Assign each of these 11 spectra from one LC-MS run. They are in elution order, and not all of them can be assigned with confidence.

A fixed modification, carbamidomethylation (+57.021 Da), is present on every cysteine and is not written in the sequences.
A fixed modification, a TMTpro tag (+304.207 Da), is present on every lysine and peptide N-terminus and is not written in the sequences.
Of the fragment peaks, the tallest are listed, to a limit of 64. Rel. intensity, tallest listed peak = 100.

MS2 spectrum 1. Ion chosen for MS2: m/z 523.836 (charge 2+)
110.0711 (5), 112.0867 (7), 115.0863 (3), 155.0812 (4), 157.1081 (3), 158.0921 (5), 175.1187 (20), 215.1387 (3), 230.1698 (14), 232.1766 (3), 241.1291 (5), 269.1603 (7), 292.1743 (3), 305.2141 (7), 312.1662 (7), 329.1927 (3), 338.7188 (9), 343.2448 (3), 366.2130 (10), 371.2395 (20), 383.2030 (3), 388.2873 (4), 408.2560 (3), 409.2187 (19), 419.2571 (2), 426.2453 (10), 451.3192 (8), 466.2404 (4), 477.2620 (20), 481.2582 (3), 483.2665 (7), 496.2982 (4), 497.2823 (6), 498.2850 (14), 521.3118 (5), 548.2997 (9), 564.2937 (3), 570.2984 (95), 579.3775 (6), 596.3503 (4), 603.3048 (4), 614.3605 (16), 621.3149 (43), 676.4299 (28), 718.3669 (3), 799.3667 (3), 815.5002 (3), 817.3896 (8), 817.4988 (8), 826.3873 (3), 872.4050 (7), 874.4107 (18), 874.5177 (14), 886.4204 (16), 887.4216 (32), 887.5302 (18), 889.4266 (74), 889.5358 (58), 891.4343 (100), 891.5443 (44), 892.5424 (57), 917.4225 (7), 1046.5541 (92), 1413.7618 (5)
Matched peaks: no ion series assigned
Proposed sequence: none found

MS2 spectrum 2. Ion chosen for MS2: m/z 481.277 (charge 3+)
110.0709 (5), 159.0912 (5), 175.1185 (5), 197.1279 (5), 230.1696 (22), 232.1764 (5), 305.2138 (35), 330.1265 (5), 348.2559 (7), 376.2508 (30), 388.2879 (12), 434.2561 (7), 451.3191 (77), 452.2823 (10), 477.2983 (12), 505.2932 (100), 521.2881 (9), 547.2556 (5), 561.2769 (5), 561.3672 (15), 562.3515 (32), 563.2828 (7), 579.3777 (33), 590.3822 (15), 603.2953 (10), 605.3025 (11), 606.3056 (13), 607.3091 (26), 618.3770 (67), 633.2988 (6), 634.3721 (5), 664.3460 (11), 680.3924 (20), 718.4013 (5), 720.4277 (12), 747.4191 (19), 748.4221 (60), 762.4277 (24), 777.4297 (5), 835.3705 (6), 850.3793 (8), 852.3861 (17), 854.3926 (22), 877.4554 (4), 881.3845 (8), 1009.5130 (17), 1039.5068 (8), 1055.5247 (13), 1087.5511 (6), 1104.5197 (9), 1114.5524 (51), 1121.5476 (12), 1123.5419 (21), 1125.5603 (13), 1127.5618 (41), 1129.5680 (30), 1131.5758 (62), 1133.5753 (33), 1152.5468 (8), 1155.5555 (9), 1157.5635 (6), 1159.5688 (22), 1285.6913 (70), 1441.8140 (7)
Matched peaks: no ion series assigned
Proposed sequence: not identified

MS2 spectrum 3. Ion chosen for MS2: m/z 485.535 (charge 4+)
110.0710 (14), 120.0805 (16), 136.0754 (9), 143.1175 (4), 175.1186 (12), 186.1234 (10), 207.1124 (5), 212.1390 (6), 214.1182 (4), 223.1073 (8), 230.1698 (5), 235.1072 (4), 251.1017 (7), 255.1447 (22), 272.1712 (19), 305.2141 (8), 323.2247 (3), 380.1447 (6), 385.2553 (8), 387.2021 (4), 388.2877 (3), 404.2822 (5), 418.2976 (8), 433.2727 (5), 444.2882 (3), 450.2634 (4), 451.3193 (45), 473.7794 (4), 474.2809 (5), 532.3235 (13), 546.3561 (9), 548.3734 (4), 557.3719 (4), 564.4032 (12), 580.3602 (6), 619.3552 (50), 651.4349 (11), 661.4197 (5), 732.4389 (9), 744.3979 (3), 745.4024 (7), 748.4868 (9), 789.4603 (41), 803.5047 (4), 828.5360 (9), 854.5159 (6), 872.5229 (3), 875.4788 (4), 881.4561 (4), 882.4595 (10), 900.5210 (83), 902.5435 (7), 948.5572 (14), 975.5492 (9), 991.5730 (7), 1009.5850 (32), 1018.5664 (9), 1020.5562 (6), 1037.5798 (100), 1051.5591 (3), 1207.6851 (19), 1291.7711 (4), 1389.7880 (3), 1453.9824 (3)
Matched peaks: 175.1186 -> y1 +R | 272.1712 -> y2 +P | 385.2553 -> y3 +I | 532.3235 -> y4 +F | 619.3552 -> y5 +S | 732.4389 -> y6 +I | 789.4603 -> y7 +G | 902.5435 -> y8 +I | 900.5210 -> b5 | 1037.5798 -> b6 +H | 1207.6851 -> b8 +IG | 255.1447 -> y2-NH3 | 557.3719 -> b2-NH3 | 1020.5562 -> b6-NH3 | 1389.7880 -> b10-H2O | 872.5229 -> a5 | 1009.5850 -> a6 | 207.1124 -> SF-CO internal | 235.1072 -> SF internal | 110.0710 -> imm. H | 120.0805 -> imm. F | 305.2141 -> whole tag
Proposed sequence: RLPNN[Deamidated]HIGISFIPR - 0.55 or RLPN[Deamidated]NHIGISFIPR - 0.45
Same sequence; the site is what is uncertain.
Protein match: Filamin-B (Flnb, Q80X90) | Protein's organism: Mus musculus

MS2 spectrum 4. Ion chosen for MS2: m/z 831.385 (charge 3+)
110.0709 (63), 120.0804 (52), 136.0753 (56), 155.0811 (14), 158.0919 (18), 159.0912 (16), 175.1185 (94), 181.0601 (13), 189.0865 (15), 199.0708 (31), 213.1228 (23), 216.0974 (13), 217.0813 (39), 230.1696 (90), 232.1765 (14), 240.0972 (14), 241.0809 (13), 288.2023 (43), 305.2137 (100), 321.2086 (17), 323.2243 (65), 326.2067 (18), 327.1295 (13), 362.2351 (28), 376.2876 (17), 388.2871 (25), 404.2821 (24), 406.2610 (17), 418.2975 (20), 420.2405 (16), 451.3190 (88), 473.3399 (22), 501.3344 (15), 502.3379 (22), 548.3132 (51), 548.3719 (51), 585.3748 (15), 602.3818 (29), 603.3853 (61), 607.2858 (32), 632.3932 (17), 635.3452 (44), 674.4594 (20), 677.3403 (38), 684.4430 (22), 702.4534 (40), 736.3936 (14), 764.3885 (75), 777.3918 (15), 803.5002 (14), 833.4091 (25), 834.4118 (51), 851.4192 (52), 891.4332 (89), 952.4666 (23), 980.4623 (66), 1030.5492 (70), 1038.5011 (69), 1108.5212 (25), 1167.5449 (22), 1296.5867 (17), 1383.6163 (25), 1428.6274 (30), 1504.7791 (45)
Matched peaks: 175.1185 -> y1 +R | 607.2858 -> y5 | 777.3918 -> y7 +GI | 834.4118 -> y8 +G | 891.4332 -> y9 +G | 1038.5011 -> y10 +F | 1167.5449 -> y11 +E | 1296.5867 -> y12 +E | 1383.6163 -> y13 +S | 362.2351 -> b1 +G | 548.3132 -> b2 +W | 635.3452 -> b3 +S | 764.3885 -> b4 +E | 851.4192 -> b5 +S | 980.4623 -> b6 +E | 1108.5212 -> b7 +Q | 158.0919 -> y1-NH3 | 833.4091 -> b5-H2O | 736.3936 -> a4 | 952.4666 -> a6 | 120.0804 -> imm. F | 159.0912 -> imm. W | 305.2137 -> whole tag
Proposed sequence: GWSESEQSEEFGGGIATMER with an M+1 precursor - 0.99
Matched intensity: 44% | Protein match: LIM domain and actin-binding protein 1 (Lima1, Q9ERG0) | Protein's organism: Mus musculus

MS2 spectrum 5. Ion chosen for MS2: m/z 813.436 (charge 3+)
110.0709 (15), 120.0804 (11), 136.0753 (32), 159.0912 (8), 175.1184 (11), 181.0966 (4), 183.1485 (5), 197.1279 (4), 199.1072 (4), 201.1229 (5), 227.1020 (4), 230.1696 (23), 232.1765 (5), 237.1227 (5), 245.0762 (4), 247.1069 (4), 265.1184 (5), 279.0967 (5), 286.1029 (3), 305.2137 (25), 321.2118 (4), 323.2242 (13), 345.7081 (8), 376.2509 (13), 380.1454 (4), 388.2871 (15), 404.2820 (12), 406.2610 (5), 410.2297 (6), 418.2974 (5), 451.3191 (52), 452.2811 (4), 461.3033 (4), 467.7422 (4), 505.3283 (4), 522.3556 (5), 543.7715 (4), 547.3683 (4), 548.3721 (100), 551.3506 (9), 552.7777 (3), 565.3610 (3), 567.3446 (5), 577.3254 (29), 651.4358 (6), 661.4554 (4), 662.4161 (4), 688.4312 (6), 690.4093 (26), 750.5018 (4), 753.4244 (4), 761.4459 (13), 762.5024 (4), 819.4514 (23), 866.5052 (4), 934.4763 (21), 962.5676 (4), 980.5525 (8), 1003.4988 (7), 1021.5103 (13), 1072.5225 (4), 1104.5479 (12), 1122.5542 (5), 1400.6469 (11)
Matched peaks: 451.3191 -> y1 +K | 548.3721 -> y2 +P | 661.4554 -> y3 +I | 762.5024 -> y4 +T | 376.2509 -> b1 +A | 577.3254 -> b3 +SN | 690.4093 -> b4 +L | 819.4514 -> b5 +E | 934.4763 -> b6 +N[Deamidated] | 1021.5103 -> b7 +S | 1122.5542 -> b8 +T | 1400.6469 -> b10 +YD | 1003.4988 -> b7-H2O | 1104.5479 -> b8-H2O | 662.4161 -> a4 | 237.1227 -> TY-CO internal | 245.0762 -> EN[Deamidated] internal | 247.1069 -> TY-H2O internal | 265.1184 -> TY internal | 279.0967 -> YD internal | 380.1454 -> TYD internal | 136.0753 -> imm. Y | 305.2137 -> whole tag
Proposed sequence: ASNLEN[Deamidated]STYDLYTIPK - 0.99
Matched intensity: 60% | Protein match: Coatomer subunit alpha (Copa, Q8CIE6) | Protein's organism: Mus musculus

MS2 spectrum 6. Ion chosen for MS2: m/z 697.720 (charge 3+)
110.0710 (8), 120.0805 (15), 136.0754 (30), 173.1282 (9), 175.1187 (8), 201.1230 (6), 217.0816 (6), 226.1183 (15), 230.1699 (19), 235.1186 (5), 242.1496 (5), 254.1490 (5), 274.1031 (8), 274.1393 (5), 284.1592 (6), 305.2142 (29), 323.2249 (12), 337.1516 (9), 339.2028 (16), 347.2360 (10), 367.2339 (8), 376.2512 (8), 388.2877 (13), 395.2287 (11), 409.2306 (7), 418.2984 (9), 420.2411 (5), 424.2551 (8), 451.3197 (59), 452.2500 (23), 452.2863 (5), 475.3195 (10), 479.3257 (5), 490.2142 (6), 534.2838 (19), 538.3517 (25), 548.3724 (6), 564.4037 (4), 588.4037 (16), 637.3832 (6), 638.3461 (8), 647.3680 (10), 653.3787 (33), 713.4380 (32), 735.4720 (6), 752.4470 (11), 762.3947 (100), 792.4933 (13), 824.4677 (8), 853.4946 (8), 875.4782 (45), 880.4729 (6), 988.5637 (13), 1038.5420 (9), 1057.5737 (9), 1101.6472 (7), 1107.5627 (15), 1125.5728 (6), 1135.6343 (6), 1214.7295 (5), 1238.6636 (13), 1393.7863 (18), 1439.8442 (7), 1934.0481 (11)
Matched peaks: 451.3197 -> y1 +K | 538.3517 -> y2 +S | 653.3787 -> y3 +D | 752.4470 -> y4 +V | 853.4946 -> y5 +T | 534.2838 -> b2 +ND | 647.3680 -> b3 +I | 762.3947 -> b4 +D | 875.4782 -> b5 +I | 1038.5420 -> b6 +Y | 1125.5728 -> b7 +S | 1238.6636 -> b8 +L | 1107.5627 -> b7-H2O | 173.1282 -> SL-CO internal | 201.1230 -> SL internal | 136.0754 -> imm. Y | 305.2142 -> whole tag
Proposed sequence: NDIDIYSLTVDSK - 0.98
Matched intensity: 48% | Protein match: Inter-alpha-trypsin inhibitor heavy chain H4 (ITIH4, Q3T052) | Protein's organism: Bos taurus

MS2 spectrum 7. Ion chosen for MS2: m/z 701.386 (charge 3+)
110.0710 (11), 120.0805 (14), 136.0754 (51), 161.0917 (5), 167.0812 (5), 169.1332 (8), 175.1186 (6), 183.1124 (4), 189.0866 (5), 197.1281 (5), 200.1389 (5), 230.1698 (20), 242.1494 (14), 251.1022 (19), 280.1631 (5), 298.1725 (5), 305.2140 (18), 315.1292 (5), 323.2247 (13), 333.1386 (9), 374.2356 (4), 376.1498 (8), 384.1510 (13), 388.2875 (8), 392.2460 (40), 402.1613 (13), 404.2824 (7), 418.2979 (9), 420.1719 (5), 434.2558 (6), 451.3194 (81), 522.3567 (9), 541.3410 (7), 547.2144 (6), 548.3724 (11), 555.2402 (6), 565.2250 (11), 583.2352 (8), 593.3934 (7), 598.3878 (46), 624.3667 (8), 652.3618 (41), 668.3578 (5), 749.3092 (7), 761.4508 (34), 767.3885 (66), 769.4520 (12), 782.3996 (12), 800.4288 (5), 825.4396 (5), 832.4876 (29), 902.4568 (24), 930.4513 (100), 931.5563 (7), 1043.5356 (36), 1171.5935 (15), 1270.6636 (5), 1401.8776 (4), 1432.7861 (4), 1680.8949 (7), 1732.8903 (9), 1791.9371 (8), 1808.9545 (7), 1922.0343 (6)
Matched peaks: 451.3194 -> y1 +K | 598.3878 -> y2 +F | 761.4508 -> y3 +Y | 832.4876 -> y4 +A | 931.5563 -> y5 +V | 392.2460 -> b1 +S | 652.3618 -> b3 +PY | 767.3885 -> b4 +N[Deamidated] | 930.4513 -> b5 +Y | 1043.5356 -> b6 +L | 1171.5935 -> b7 +Q | 1270.6636 -> b8 +V | 624.3667 -> a3 | 902.4568 -> a5 | 242.1494 -> LQ internal | 376.1498 -> PYN[Deamidated] internal | 555.2402 -> YN[Deamidated]YL internal | 120.0805 -> imm. F | 136.0754 -> imm. Y | 305.2140 -> whole tag
Proposed sequence: SPYN[Deamidated]YLQVAYFK - 0.99
Matched intensity: 65% | Protein match: Prolyl 3-hydroxylase 1 (P3h1, Q3V1T4) | Protein's organism: Mus musculus

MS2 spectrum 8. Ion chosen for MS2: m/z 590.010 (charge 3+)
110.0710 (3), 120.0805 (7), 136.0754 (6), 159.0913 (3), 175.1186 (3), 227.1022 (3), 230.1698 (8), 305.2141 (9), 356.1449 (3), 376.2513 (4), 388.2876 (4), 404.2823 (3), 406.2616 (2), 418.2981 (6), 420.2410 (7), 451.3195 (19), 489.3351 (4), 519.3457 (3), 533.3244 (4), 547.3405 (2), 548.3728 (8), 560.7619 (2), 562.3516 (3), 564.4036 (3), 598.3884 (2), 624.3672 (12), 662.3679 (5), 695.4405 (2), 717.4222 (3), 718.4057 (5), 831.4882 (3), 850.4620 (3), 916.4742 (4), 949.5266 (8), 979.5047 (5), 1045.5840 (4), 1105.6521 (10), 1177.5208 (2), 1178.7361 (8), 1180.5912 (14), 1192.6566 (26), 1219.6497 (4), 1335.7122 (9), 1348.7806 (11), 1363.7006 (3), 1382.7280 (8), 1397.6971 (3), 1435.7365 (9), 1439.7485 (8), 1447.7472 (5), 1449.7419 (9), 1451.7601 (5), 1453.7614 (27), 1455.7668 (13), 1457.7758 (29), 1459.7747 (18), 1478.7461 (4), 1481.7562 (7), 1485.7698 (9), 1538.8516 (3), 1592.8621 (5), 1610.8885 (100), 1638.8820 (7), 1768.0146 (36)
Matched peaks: 451.3195 -> y1 +K | 598.3884 -> y2 +F | 695.4405 -> y3 +P | 1348.7806 -> y8 | 420.2410 -> b1 +D | 533.3244 -> b2 +L | 1768.0146 -> precursor | 120.0805 -> imm. F | 136.0754 -> imm. Y | 305.2141 -> whole tag
Proposed sequence: DLELLYPFK with a sodium ion in place of a proton (+21.982 Da) (unlocalised) - 0.40

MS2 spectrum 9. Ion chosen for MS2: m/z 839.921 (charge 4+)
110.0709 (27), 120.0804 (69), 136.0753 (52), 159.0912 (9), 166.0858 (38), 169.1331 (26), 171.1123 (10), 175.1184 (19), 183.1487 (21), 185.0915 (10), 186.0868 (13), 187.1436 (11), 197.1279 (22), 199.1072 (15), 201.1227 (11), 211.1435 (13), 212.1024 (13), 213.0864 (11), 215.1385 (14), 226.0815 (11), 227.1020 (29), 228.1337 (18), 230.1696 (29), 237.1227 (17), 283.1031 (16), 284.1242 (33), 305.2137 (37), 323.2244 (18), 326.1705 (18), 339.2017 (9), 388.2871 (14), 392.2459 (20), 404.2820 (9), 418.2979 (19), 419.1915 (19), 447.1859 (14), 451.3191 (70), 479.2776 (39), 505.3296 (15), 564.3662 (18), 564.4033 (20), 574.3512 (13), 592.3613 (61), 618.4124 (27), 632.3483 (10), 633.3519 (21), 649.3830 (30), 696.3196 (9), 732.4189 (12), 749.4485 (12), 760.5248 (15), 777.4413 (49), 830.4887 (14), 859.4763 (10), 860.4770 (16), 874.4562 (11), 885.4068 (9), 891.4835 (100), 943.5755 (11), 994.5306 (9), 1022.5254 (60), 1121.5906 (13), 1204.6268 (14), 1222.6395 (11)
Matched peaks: 166.0858 -> y1 +F | 237.1227 -> y2 +A | 392.2459 -> b1 +S | 479.2776 -> b2 +S | 592.3613 -> b3 +I | 649.3830 -> b4 +G | 777.4413 -> b5 +Q | 891.4835 -> b6 +N | 1022.5254 -> b7 +M | 1121.5906 -> b8 +V | 1222.6395 -> b9 +T | 574.3512 -> b3-H2O | 874.4562 -> b6-NH3 | 1204.6268 -> b9-H2O | 564.3662 -> a3 | 749.4485 -> a5 | 994.5306 -> a7 | 169.1331 -> PV-CO internal | 171.1123 -> IG internal | 185.0915 -> SP internal | 186.0868 -> GQ internal | 187.1436 -> TI-CO internal | 197.1279 -> PV internal | 199.1072 -> PE-CO internal | 201.1227 -> SI internal | 213.0864 -> DP internal | 215.1385 -> TI internal | 227.1020 -> PE internal | 228.1337 -> VQ internal | 284.1242 -> PEG internal | 326.1705 -> LDP internal | 447.1859 -> PEGY internal | 120.0804 -> imm. F | 136.0753 -> imm. Y | 305.2137 -> whole tag
Proposed sequence: SSIGQNMVTIVQSNGNLDPVESPEGYVAF - 0.90
Matched intensity: 65% | Protein match: Transferrin receptor protein 1 (Tfrc, Q62351) | Protein's organism: Mus musculus

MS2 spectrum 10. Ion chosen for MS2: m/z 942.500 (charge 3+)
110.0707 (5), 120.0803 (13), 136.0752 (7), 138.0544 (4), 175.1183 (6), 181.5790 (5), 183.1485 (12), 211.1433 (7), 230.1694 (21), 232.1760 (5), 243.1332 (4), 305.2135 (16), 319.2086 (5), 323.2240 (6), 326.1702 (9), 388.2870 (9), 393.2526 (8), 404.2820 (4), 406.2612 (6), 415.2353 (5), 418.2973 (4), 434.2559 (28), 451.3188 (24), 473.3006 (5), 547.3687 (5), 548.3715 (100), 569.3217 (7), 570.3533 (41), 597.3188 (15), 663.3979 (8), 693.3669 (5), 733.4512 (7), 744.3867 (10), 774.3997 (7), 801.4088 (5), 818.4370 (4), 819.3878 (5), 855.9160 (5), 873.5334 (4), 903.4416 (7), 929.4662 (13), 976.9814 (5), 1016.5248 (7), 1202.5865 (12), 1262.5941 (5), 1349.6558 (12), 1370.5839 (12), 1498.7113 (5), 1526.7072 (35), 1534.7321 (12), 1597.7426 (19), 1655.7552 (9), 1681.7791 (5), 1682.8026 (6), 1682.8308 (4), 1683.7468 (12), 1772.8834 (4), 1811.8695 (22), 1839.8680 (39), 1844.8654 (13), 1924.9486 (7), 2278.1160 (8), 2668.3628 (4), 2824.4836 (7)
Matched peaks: 451.3188 -> y1 +K | 548.3715 -> y2 +P | 663.3979 -> y3 +D | 873.5334 -> y5 +PI | 434.2559 -> b1 +E | 597.3188 -> b2 +Y | 744.3867 -> b3 +F | 801.4088 -> b4 +G | 929.4662 -> b5 +Q | 1526.7072 -> b10 | 1597.7426 -> b11 +A | 1839.8680 -> b13 +IE | 2278.1160 -> b17 | 406.2612 -> a1 | 569.3217 -> a2 | 1498.7113 -> a10 | 1811.8695 -> a13 | 183.1485 -> LP-CO internal | 211.1433 -> LP internal | 243.1332 -> IE internal | 326.1702 -> PID internal | 120.0803 -> imm. F | 136.0752 -> imm. Y | 305.2135 -> whole tag
Proposed sequence: EYFGQFGEIEAIELPIDPK with a sodium ion in place of a proton (+21.982 Da); the site is not settled - 0.90
Protein match: Heterogeneous nuclear ribonucleoprotein A/B (Hnrnpab, Q99020) | Protein's organism: Mus musculus

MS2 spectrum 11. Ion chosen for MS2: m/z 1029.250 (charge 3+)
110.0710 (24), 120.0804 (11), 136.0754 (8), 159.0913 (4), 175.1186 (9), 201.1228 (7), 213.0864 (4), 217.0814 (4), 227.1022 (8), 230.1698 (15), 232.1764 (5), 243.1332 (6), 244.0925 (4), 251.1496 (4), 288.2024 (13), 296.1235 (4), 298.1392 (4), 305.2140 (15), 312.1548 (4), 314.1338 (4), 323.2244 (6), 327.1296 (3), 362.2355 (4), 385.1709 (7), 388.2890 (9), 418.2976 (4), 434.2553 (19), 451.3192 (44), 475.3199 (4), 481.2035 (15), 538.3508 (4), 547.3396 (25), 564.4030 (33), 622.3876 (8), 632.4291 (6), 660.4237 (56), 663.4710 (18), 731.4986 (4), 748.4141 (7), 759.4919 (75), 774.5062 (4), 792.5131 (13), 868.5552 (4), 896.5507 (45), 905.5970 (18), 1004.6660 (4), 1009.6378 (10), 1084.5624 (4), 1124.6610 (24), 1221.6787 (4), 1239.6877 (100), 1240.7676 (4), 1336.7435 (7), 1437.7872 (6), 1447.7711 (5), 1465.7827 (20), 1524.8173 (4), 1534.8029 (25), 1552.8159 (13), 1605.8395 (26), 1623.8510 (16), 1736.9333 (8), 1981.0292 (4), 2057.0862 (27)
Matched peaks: 451.3192 -> y1 +K | 564.4030 -> y2 +L | 663.4710 -> y3 +V | 792.5131 -> y4 +E | 905.5970 -> y5 +L | 1004.6660 -> y6 +V | 434.2553 -> b1 +E | 547.3396 -> b2 +L | 660.4237 -> b3 +L | 759.4919 -> b4 +V | 896.5507 -> b5 +H | 1009.6378 -> b6 +L | 1124.6610 -> b7 +D | 1239.6877 -> b8 +D | 1336.7435 -> b9 +P | 1465.7827 -> b10 +E | 1552.8159 -> b11 +S | 1623.8510 -> b12 +A | 1736.9333 -> b13 +I | 774.5062 -> y4-H2O | 1221.6787 -> b8-H2O | 1447.7711 -> b10-H2O | 1534.8029 -> b11-H2O | 1605.8395 -> b12-H2O | 632.4291 -> a3 | 731.4986 -> a4 | 868.5552 -> a5 | 1437.7872 -> a10 | 1524.8173 -> a11 | 201.1228 -> TV internal | 213.0864 -> DP internal | 217.0814 -> ES internal | 227.1022 -> PE internal | 243.1332 -> LE internal | 244.0925 -> QD internal | 251.1496 -> HL internal | 296.1235 -> PES-H2O internal | 314.1338 -> PES internal | 385.1709 -> PESA internal | 481.2035 -> HLDD internal | 110.0710 -> imm. H | 305.2140 -> whole tag
Proposed sequence: ELLVHLDDPESAIQDTVLEVLK with an M+1 precursor - 0.99
Matched intensity: 82% | Protein match: Dynein axonemal assembly factor 5 (Dnaaf5, B9EJR8) | Protein's organism: Mus musculus

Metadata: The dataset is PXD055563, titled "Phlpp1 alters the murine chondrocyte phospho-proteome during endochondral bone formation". The biological source of the sample is Mus musculus. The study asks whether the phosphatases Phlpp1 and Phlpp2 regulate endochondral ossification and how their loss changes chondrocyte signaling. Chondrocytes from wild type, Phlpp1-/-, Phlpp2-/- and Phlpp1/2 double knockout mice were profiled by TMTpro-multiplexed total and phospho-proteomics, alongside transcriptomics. Sample details: material: chondrocytes; extract: total protein (unenriched); fraction: 01. Digest: trypsin. Mass spectrometer used: Orbitrap Fusion Lumos.